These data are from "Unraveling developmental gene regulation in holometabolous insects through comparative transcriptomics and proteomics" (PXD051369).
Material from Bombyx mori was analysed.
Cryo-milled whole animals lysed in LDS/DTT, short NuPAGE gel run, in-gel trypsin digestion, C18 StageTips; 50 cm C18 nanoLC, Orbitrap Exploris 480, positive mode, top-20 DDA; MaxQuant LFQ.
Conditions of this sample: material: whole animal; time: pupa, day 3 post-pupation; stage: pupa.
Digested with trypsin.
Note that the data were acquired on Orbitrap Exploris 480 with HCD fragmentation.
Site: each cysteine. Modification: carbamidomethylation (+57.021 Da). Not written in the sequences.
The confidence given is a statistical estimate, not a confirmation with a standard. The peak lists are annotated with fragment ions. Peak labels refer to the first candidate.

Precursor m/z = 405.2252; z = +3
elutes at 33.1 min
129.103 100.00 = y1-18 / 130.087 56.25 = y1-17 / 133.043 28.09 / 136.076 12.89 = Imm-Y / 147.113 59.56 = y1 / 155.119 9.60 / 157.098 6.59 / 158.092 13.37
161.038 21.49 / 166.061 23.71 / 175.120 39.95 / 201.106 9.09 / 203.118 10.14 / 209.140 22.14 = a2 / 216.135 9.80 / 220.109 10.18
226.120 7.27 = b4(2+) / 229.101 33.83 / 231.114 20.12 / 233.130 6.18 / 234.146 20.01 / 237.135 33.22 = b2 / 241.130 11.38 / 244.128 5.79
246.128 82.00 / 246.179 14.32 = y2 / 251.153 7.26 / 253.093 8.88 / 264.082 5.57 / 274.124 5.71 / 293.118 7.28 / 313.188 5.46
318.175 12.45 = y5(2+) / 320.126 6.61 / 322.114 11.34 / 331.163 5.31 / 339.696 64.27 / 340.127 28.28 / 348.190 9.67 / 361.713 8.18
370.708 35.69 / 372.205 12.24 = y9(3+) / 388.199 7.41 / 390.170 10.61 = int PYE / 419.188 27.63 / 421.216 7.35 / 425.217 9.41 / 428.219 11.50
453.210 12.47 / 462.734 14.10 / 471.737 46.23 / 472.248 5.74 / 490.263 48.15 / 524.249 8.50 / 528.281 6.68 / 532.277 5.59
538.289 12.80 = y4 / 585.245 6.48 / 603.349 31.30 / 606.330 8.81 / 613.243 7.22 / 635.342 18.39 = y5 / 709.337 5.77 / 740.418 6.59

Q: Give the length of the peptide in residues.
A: 10 residues long.

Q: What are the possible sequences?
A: VHVDKPYEVK [0.99]
Probable co-eluting peptide: CISDHLAANSK/3 at m/z 405.86, with y2 234.146, b2 274.124, y3 348.190, y5 490.263, y6 603.349, b5 613.243